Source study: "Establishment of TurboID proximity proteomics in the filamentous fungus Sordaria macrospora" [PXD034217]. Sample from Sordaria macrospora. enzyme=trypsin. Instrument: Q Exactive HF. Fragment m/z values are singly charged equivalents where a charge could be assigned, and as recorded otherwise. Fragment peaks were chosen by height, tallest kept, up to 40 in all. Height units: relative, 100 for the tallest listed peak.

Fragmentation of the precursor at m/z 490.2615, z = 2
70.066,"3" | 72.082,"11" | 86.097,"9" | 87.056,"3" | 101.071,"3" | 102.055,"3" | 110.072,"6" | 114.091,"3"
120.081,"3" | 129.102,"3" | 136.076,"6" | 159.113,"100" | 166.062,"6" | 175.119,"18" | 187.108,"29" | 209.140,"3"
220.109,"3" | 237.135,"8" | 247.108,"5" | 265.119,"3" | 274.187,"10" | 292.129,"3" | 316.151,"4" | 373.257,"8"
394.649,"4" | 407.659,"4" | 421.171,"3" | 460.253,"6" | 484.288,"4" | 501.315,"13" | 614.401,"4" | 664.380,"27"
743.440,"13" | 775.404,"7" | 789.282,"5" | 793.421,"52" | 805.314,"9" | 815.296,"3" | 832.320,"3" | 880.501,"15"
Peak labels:
175.119  y1 +R
274.187  y2 +V
373.257  y3 +V
501.315  y4 +Q
664.380  y5 +Y
793.421  y6 +E
187.108  b2 +SV
316.151  b3 +E
484.288  y4-NH3
775.404  y6-H2O
159.113  a2
292.129  YQ internal
421.171  EYQ internal
72.082  immonium V
101.071  immonium Q
102.055  immonium E
136.076  immonium Y
ID: SVEYQVVR - 0.90
Modifications: none | Formula: C43H70N12O14 | Theoretical neutral mass: 978.5134 Da | Share of listed intensity explained: 71% | Bonds covered: 6 of 7 | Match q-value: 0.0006 | From protein: phenylalanine--tRNA ligase (SMACR_05125, A0A8S8ZUV8) | Order not fixed by the main ion series: S1-V2